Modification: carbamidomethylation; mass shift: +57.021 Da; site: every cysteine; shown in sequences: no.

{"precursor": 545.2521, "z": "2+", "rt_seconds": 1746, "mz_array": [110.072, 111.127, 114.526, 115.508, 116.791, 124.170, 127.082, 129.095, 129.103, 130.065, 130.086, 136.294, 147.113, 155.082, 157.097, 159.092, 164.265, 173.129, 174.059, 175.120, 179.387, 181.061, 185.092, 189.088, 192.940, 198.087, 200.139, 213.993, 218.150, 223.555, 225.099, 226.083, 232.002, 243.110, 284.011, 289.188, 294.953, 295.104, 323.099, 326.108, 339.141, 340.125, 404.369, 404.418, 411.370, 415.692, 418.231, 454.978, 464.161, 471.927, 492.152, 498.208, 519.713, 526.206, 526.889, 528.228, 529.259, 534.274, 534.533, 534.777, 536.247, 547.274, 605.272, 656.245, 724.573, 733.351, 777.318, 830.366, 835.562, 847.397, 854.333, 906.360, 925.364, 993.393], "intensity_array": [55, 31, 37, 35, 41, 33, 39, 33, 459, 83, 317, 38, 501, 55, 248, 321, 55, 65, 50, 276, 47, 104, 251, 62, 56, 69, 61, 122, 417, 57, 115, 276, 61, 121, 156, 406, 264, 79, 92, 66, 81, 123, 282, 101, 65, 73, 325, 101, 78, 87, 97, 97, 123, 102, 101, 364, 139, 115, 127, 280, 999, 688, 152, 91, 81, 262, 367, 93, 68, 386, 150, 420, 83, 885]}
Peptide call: QNNWEEAAK (99%)
Modified residues: none
Theoretical neutral mass: 1088.4887 Da
Intensity explained: 47%
Bonds covered: 7 of 8
Protein match: Krev interaction trapped protein 1 (KRIT1, O00522)
Neutral mass: 1088.490 Da
Fragment annotation: 147.113 y1, 218.150 y2, 289.188 y3, 418.231 y4, 547.274 y5, 733.351 y6, 847.397 y7, 243.110 b2, 129.103 y1-H2O, 130.086 y1-NH3, 200.139 y2-H2O, 529.259 y5-H2O, 830.366 y7-NH3, 415.692 y7-NH3^2, 225.099 b2-H2O, 226.083 b2-NH3, 339.141 b3-H2O, 340.125 b3-NH3, 526.206 b4-NH3, 536.247 precursor-H2O^2, 159.092 imm(W)
Probable second peptide in the scan: PSEGDEWDR/2 at m/z 545.73, with 175.120 y1, 185.092 b2, 605.272 y4, 777.318 y6, 906.360 y7, 993.393 y8

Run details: Sample species: Homo sapiens. The protease used was trypsin. These are HCD spectra.